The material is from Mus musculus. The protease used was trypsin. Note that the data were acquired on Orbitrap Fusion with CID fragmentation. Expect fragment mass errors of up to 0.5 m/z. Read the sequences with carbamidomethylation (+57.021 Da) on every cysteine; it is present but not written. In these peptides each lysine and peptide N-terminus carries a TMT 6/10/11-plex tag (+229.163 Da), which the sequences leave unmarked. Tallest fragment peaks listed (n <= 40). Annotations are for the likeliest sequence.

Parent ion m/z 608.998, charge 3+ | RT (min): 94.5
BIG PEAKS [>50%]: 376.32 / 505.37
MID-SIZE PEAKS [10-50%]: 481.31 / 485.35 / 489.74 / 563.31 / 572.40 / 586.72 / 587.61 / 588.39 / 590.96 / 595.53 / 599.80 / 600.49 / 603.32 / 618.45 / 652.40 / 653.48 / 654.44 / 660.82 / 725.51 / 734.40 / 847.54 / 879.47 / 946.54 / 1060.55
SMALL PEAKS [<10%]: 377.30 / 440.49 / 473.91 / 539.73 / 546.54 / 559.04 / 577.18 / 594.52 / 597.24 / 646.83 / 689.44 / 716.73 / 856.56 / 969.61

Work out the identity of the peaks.
y2 505.37, y1 376.32, b5 847.54, y3 618.45, b6 946.54, b4 734.40, y5 879.47, b8-H2O++ 595.53, y6++ 489.74, b10++ 725.51, b7 1060.55, b9++ 660.82, precursor-H2O+++ 603.32, y7++ 546.54, y5++ 440.49, b6++ 473.91, y1 iso1 377.30

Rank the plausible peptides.
VEM[Oxidation]EIVNM[Oxidation]LEK - 99%

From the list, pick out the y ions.
y1, y2, y3, y5, y6 and y7.

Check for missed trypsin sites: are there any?
None.

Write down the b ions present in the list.
b4, b5, b6, b7, b9 and b10.

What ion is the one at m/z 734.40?
Peak at m/z 734.40, assigned b4: the first 4 residues (VEME), charge 1+.